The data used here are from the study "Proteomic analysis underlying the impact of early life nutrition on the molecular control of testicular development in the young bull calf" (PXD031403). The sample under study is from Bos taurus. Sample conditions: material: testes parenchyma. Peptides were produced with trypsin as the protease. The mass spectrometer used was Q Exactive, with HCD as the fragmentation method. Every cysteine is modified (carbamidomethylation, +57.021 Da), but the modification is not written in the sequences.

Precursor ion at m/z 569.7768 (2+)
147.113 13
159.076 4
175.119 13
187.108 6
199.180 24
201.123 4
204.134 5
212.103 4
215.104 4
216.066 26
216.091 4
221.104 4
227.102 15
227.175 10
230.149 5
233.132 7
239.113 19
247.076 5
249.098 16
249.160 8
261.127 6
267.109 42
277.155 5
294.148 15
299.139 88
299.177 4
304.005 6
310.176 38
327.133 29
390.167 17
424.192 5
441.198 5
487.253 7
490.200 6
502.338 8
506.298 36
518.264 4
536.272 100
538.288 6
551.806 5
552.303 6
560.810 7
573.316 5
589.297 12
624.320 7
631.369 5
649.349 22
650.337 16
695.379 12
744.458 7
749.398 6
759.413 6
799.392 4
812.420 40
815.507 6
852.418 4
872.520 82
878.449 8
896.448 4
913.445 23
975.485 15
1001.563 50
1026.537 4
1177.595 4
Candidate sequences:
1) YYYIPEYK	confident, 99%
PTMs: none; Theoretical neutral mass: 1137.5383 Da; Precursor mass error: +0.7 ppm; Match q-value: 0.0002; From protein: NADH dehydrogenase [ubiquinone] 1 alpha subcomplex assembly factor 2 (NDUFAF2, Q32P65); Residues: 32-39; Taxon: Bos taurus; Residues the ladder does not order: P5-E6
Matched peaks:
ion	m/z
y1	147.113
a2	299.139
y2	310.176
b2	327.133
internal PEY	390.167
b3	490.200
y4-H2O	518.264
y4	536.272
y5	649.349
y6	812.420
y7	975.485